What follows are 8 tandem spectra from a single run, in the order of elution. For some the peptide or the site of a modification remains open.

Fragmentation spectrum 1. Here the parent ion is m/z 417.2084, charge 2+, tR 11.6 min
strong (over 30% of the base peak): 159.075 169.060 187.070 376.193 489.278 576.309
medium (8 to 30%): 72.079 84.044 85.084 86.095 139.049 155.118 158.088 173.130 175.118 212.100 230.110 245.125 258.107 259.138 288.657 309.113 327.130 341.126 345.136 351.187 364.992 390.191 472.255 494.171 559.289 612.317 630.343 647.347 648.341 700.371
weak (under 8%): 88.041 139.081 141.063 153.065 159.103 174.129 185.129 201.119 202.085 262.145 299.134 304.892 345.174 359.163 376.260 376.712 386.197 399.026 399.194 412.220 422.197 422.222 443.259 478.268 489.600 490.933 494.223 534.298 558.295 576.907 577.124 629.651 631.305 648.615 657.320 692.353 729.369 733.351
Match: [Formyl]-SAASLNSR (prob. 85%)
Ion assignments: y5 576.309 | b2 187.070 | y3 376.193 | b2-H2O 169.060 | a2 159.075 | y4 489.278 | b4 345.136 | y6 647.347 | b4-H2O 327.130 | Imm-L/I 86.095 | y5++ 288.657 | y7-NH3++ 351.187 | y1 175.118 | a3 230.110 | b3 258.107 | y4-NH3 472.255 | y2-NH3 245.125 | y7-H2O 700.371 | y5-NH3 559.289 | y3-NH3 359.163 | a1 88.041 | y5-H2O 558.295

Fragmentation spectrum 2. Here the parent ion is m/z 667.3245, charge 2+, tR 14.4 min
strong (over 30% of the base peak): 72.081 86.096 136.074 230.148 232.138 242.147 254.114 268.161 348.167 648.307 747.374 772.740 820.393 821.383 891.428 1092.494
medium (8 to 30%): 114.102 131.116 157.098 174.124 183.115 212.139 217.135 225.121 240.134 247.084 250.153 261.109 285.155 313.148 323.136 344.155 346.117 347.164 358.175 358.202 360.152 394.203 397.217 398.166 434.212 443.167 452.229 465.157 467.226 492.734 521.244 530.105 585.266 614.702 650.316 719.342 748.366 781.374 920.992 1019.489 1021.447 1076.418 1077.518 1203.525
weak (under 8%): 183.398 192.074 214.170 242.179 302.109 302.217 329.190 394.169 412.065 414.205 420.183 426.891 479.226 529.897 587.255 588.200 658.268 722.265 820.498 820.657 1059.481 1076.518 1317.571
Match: LQPC[Carbamidomethyl]SPGFVDGR picked at isotope +1 (prob. 55%)
Ion assignments: y2 232.138 | Imm-L/I 86.096 | Imm-V 72.081 | b2 242.147 | y7 747.374 | b2-NH3 225.121 | y6 650.316 | y3 347.164

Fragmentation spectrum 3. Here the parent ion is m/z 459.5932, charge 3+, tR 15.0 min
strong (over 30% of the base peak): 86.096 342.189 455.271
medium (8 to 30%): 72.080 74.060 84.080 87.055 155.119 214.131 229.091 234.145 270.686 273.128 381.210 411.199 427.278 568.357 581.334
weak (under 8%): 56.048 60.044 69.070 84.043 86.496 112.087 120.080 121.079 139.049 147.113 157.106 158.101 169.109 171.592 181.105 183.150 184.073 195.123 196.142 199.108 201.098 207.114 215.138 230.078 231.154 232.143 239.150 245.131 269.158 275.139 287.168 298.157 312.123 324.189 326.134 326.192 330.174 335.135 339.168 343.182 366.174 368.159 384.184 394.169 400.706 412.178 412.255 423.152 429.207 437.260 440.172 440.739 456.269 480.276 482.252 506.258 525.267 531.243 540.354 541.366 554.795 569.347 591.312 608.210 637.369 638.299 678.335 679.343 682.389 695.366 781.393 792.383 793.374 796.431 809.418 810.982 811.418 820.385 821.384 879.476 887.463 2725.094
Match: [Formyl]-RDIIRAVGAYSK (prob. 70%)
Ion assignments: Imm-L/I 86.096 | b8++ 455.271 | y1++ 74.060 | Imm-K-NH3 84.080 | Imm-V 72.080 | y2 234.145 | b3++ 207.114 | b5 682.389 | y7 695.366 | Imm-S 60.044 | y1 147.113 | y5 525.267 | y7-NH3 678.335 | a1 157.106 | y3++ 199.108 | Imm-R-NH3 112.087

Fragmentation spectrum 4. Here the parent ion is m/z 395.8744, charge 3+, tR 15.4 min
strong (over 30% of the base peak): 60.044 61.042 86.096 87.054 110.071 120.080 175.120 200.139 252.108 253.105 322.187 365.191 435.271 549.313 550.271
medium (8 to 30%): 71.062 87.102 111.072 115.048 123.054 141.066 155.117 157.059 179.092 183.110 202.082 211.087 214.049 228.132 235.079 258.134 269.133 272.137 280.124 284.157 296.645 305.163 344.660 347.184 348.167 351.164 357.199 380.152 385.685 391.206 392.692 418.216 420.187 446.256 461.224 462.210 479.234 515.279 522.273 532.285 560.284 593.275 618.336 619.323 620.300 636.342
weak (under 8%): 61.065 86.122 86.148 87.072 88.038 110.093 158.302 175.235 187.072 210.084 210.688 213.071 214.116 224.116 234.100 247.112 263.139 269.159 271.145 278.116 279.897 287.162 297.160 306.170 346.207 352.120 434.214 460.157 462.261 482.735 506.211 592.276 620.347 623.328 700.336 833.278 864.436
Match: HNINASNIFR (prob. 99%)
Ion assignments: Imm-L/I 86.096 | y2 322.187 | Imm-N 87.054 | y1 175.120 | Imm-S 60.044 | NI-CO internal 200.139 | b2 252.108 | Imm-H 110.071 | y4 549.313 | b3 365.191 | b5 550.271 | y3 435.271 | Imm-F 120.080 | a5 522.273 | y2-NH3 305.163 | b4-NH3 462.210 | NI internal 228.132 | SN internal 202.082 | y5-H2O 618.336 | b4-H2O 461.224 | b4 479.234 | y5 636.342 | y4-NH3 532.285 | b3-NH3 348.167 | b3-H2O 347.184 | b2-NH3 235.079 | y5-NH3 619.323 | a2 224.116 | b8 864.436 | b2-H2O 234.100

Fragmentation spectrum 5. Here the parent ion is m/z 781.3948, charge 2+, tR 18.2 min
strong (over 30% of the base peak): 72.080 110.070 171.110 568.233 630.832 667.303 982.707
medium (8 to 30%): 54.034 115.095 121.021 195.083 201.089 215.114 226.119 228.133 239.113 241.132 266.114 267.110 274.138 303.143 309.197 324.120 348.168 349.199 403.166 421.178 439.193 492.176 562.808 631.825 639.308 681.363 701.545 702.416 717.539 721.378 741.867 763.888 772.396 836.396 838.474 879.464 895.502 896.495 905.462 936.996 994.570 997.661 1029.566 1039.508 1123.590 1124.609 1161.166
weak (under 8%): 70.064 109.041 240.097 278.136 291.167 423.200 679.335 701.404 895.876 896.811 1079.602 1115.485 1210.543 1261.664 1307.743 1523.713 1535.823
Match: T[Formyl]ATHEVGHWLNLR (prob. 60%); else [Formyl]-TATHEVGHWLNLR (prob. 25%)
The fragments leave the site open.
Ion assignments for the leading candidate: Imm-H 110.070 | y10++ 630.832 | Imm-V 72.080 | b6 667.303 | b5 568.233 | b4-H2O 421.178 | precursor-H2O++ 772.396 | y11++ 681.363 | y9 1123.590 | a6 639.308 | y7 895.502 | b4 439.193 | y8 994.570 | b2 201.089 | a3 274.138 | y6 838.474 | y5 701.404 | HEVG internal 423.200

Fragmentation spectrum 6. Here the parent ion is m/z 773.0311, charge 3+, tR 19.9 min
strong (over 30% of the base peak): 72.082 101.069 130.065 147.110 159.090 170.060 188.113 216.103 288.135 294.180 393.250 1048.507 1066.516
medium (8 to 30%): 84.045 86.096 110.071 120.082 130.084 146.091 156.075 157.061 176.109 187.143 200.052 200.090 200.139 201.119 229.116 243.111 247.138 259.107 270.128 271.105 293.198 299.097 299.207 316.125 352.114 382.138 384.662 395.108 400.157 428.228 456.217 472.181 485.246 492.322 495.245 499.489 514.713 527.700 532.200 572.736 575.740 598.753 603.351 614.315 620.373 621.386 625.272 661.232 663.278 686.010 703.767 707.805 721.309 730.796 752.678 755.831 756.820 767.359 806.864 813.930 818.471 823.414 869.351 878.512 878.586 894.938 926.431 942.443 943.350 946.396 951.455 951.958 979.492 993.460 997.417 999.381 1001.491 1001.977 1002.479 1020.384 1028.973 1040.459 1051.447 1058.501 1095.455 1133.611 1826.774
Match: WQ[Deamidated]TNC[Carbamidomethyl]DHIQQQAWQVVFK (prob. 75%); else WQTN[Deamidated]C[Carbamidomethyl]DHIQQQAWQVVFK (prob. 15%)
The fragments leave the site open.
Ion assignments for the leading candidate: Imm-W 159.090 | y2 294.180 | Imm-V 72.082 | y3 393.250 | a2 288.135 | precursor-NH3+++ 767.359 | Imm-F 120.082 | y4 492.322 | y16++ 1001.491 | Imm-Q-NH3 84.045 | y1-NH3 130.084 | b2-NH3 299.097 | y5-NH3 603.351 | Imm-L/I 86.096 | b2 316.125 | b7 943.350 | Imm-H 110.071 | y5 620.373 | b3-NH3 400.157 | y9 1133.611 | y15-NH3++ 942.443 | y13++ 813.930

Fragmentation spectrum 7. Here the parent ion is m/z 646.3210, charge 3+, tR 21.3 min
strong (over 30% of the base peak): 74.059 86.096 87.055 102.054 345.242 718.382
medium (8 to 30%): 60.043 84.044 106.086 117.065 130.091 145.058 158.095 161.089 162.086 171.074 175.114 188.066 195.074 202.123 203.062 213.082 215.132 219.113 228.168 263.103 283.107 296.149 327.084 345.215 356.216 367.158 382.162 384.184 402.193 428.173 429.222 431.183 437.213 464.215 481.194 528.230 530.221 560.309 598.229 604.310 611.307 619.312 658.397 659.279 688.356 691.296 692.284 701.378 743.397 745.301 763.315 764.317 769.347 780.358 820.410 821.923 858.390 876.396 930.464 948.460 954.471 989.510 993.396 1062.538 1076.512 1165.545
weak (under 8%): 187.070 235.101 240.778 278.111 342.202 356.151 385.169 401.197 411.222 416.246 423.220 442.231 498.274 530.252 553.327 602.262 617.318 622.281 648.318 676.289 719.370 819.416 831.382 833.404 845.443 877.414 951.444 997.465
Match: SGN[Deamidated]GLDFALIETASTNGIR (prob. 80%)
Ion assignments: Imm-T 74.059 | Imm-L/I 86.096 | Imm-E 102.054 | y7 718.382 | Imm-N 87.055 | Imm-E-H2O 84.044 | a2 117.065 | y9 948.460 | y13-NH3++ 688.356 | b9 876.396 | a1 60.043 | y5 560.309 | b2 145.058 | b8-H2O 745.301 | y3 345.215 | b7 692.284 | y1 175.114 | LIE internal 356.216 | y1-NH3 158.095 | b8 763.315 | y9-H2O 930.464 | b9-H2O 858.390 | y8 819.416 | y4-NH3 442.231

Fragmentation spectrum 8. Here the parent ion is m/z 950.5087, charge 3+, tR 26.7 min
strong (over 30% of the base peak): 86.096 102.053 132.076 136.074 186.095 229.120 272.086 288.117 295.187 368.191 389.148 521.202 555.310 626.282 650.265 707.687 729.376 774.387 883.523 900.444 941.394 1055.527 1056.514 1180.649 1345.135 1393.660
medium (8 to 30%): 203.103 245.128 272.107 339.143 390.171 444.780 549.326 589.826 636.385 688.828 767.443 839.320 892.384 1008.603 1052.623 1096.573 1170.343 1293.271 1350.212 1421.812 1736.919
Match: TTEGLAVGSPLSLLVNQLNQNYELFK picked at isotope +1 (prob. 50%)
Ion assignments: Imm-E 102.053 | Imm-L/I 86.096 | y8 1055.527 | b8 729.376 | y11-NH3 1393.660 | Imm-Y 136.074 | b2 203.103

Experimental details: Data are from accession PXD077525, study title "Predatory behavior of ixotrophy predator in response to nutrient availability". The sample material stems from Saprospira sp. CCB-QB6. Sample conditions: strain: CCB-QB6; material: culture supernatant (secreted proteins); medium: low-nutrient; time: 9 h. Enzyme: trypsin. Setup: 6550 iFunnel Q-TOF LC/MS, CID.